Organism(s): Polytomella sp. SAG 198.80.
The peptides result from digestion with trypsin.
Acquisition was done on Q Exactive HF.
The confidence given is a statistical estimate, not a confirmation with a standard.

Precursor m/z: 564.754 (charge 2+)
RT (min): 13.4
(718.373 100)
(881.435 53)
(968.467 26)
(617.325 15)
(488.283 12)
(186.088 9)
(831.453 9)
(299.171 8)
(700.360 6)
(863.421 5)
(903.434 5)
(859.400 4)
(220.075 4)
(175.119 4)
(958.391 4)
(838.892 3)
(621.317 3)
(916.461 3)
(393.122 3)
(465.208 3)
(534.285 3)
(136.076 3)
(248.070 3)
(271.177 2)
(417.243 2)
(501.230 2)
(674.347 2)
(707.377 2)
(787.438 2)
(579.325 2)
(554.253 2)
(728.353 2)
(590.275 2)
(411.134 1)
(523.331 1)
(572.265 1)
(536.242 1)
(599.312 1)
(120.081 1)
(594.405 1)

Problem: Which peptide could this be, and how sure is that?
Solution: C[Carbamidomethyl]SYTEAIER [very high]

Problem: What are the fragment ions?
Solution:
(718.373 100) [y6]
(881.435 53) [y7]
(968.467 26) [y8]
(617.325 15) [y5]
(488.283 12) [y4]
(186.088 9) [n/a]
(831.453 9) [n/a]
(299.171 8) [n/a]
(700.360 6) [y6-H2O]
(863.421 5) [y7-H2O]
(903.434 5) [n/a]
(859.400 4) [n/a]
(220.075 4) [a2]
(175.119 4) [y1]
(958.391 4) [n/a]
(838.892 3) [n/a]
(621.317 3) [n/a]
(916.461 3) [n/a]
(393.122 3) [b3-H2O]
(465.208 3) [n/a]
(534.285 3) [n/a]
(136.076 3) [immonium Y]
(248.070 3) [b2]
(271.177 2) [n/a]
(417.243 2) [y3]
(501.230 2) [n/a]
(674.347 2) [n/a]
(707.377 2) [n/a]
(787.438 2) [n/a]
(579.325 2) [n/a]
(554.253 2) [n/a]
(728.353 2) [n/a]
(590.275 2) [n/a]
(411.134 1) [b3]
(523.331 1) [n/a]
(572.265 1) [n/a]
(536.242 1) [n/a]
(599.312 1) [y5-H2O]
(120.081 1) [n/a]
(594.405 1) [n/a]

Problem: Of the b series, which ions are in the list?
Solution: b2 and b3.